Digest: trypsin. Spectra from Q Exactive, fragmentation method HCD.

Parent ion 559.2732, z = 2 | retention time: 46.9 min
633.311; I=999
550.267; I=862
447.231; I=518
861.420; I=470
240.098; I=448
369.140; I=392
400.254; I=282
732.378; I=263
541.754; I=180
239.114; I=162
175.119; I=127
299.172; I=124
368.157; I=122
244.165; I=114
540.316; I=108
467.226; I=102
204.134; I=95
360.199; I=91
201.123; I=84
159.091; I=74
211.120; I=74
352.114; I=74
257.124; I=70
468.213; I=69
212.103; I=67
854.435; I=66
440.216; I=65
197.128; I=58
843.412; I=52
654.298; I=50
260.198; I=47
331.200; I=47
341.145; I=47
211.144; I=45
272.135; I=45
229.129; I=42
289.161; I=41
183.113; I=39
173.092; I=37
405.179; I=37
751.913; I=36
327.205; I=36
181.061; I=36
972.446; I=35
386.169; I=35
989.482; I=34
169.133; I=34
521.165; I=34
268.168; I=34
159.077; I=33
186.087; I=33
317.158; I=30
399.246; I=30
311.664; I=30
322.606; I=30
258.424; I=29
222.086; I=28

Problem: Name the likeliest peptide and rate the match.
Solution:
* QQEVWSANR [99%]

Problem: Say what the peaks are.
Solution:
mz,ion
159.08,SA internal
159.09,immonium W
175.12,y1
186.09,AN internal
229.13,a2
239.11,b2-H2O
240.10,b2-NH3
257.12,b2
272.14,y2-NH3
289.16,y2
317.16,y5^2
360.20,y3
368.16,b3-H2O
369.14,b3-NH3
386.17,b3
447.23,y4
467.23,b4-H2O
468.21,b4-NH3
550.27,p-H2O^2
633.31,y5
732.38,y6
843.41,y7-H2O
861.42,y7
972.45,y8-NH3
989.48,y8

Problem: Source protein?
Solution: Ferredoxin oxidoreductase alpha subunit (forA2, O67229), residues 246 to 254.

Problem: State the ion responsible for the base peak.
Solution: It is y5 at m/z 633.311: the last 5 residues (WSANR), charge 1+.

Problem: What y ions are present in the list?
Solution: y1, y2, y3, y4, y5, y6, y7 and y8.

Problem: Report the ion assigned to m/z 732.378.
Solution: The ion y6 gives the peak at m/z 732.378; it corresponds to the last 6 residues (VWSANR), charge 1+.